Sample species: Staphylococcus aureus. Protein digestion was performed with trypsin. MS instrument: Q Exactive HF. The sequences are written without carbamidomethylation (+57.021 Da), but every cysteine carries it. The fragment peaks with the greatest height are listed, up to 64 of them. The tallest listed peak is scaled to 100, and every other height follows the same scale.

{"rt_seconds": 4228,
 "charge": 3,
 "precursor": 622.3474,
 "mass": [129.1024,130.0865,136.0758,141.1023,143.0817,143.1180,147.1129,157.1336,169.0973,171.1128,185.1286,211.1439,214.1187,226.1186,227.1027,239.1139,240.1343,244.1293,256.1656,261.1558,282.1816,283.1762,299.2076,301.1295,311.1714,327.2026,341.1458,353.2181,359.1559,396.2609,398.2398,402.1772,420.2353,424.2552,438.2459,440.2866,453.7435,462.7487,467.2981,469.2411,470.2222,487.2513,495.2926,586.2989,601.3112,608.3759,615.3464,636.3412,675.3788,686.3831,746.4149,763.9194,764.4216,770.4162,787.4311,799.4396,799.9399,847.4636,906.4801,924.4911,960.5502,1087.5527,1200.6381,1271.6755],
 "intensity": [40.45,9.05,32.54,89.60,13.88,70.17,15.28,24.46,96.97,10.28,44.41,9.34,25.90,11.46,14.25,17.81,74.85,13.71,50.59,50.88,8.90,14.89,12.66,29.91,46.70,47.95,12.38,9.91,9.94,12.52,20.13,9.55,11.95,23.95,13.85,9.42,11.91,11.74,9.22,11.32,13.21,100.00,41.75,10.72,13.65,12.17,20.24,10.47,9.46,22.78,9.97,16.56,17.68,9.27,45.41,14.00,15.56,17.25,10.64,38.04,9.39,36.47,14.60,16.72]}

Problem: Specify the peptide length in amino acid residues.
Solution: 18 residues.

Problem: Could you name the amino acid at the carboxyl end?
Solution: Lysine, symbol K.

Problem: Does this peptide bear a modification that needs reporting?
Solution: No, none.

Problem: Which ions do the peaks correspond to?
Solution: y4 = 487.2513, int PAA = 240.1343, a2 = 143.1180, y2 = 261.1558, int AAL = 256.1656, int AAAL = 327.2026, int PAAA = 311.1714, y7 = 787.4311, int PAAALA = 495.2926, y1-H2O = 129.1024, y8 = 924.4911, y9 = 1087.5527, immonium Y = 136.0758, int AAA = 214.1187, int PAAAL = 424.2552, y6 = 686.3831, y5 = 615.3464, int TAKP = 398.2398, y14 2+ M+1 = 764.4216, y11 = 1271.6755, y14 2+ = 763.9194, y15 2+ M+1 = 799.9399, y1 = 147.1129, y10 = 1200.6381, y15 2+ = 799.4396, int HTAK = 438.2459, y4 2+ = 244.1293, y4-NH3 = 470.2222, int PEN = 341.1458, y8-H2O 2+ = 453.7435, y8 2+ = 462.7487, y4-H2O = 469.2411, y8-H2O = 906.4801, y11 2+ = 636.3412, b2 = 171.1128, int LPAA = 353.2181, int YHT = 402.1772, y1-NH3 = 130.0865, int LPA = 282.1816

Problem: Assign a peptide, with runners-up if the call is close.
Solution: GLPAAALAIYHTAKPENK
Confidence: 99%

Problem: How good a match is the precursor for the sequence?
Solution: From the calculated m/z, 622.3475, an error of -0.2 ppm follows.

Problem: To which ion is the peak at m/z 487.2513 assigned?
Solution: The peak at m/z 487.2513 belongs to y4, i.e. the last 4 residues (PENK), charge 1+.